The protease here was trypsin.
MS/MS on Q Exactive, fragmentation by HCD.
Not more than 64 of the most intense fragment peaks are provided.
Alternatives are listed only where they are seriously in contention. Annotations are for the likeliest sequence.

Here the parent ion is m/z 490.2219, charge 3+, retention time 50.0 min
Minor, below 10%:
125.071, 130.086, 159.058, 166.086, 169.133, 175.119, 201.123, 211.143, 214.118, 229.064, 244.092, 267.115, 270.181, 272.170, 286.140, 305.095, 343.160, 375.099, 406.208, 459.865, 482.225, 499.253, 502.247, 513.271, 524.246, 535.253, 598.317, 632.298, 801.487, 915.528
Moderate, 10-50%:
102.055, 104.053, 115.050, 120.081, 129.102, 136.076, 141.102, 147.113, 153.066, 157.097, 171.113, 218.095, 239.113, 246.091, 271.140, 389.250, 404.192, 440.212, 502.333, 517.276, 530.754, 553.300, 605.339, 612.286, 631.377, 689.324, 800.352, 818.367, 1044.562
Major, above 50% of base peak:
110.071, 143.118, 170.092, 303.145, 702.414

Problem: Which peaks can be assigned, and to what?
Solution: [(166.086, "y1"), (303.145, "y2"), (404.192, "y3"), (517.276, "y4"), (632.298, "y5"), (689.324, "y6"), (818.367, "y7"), (530.754, "y8²⁺"), (612.286, "y9²⁺"), (246.091, "b2"), (800.352, "y7-H2O"), (229.064, "b2-NH3"), (218.095, "a2"), (286.140, "internal GDL"), (535.253, "internal YK[GG]E"), (102.055, "E immonium"), (104.053, "M immonium"), (110.071, "H immonium"), (120.081, "F immonium"), (136.076, "Y immonium")]

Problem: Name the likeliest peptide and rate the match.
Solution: NMYK[GG]EGDLTHF
Conf.: high

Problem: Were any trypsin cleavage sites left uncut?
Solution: Zero missed sites.

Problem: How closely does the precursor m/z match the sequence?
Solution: The mass error is -0.9 ppm, as the calculated m/z is 490.2224.